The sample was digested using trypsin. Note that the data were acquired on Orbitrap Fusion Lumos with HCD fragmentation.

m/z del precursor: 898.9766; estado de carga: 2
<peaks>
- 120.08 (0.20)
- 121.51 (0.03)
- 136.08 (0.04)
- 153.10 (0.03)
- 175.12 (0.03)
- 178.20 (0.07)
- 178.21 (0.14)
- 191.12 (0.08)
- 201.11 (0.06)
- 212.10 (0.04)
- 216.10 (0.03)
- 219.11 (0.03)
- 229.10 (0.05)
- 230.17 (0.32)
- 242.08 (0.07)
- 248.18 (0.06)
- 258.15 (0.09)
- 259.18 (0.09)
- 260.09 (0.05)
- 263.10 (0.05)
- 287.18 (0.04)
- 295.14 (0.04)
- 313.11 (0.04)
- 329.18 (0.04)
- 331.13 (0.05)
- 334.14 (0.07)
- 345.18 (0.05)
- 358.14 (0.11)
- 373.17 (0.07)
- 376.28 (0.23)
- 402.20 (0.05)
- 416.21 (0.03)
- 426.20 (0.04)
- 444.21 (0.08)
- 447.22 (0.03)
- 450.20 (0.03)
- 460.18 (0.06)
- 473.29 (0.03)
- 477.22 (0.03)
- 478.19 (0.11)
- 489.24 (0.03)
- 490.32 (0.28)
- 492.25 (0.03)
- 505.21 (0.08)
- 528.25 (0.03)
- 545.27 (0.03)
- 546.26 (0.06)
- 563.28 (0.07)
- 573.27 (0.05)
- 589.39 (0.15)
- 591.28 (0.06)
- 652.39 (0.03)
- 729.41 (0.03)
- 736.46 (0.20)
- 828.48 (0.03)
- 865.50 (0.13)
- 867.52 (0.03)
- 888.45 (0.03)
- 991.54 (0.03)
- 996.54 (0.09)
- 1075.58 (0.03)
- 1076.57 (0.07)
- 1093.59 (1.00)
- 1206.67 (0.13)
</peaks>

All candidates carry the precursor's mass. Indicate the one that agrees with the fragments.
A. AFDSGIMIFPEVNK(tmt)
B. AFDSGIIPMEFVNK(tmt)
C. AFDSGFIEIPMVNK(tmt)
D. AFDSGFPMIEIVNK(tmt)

Option B, AFDSGIIPMEFVNK(tmt).

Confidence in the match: very strong, 99%
Fragment matches: y1 (376.28) | y2 (490.32) | y3 (589.39) | y4 (736.46) | y5 (865.50) | y6 (996.54) | y7 (1093.59) | y8 (1206.67) | b2 (219.11) | b3 (334.14) | b5 (478.19) | b6 (591.28) | y2-NH3 (473.29) | y7-H2O (1075.58) | y7-NH3 (1076.57) | b5-H2O (460.18) | b6-H2O (573.27) | a2 (191.12) | a5 (450.20) | a6 (563.28) | internal PM-CO (201.11) | internal PM (229.10) | internal DSG-H2O (242.08) | internal SGI (258.15) | internal DSG (260.09) | internal FD (263.10) | internal PME (358.14) | internal DSGI (373.17) | internal PMEF (505.21) | F immonium (120.08) | whole tag (230.17)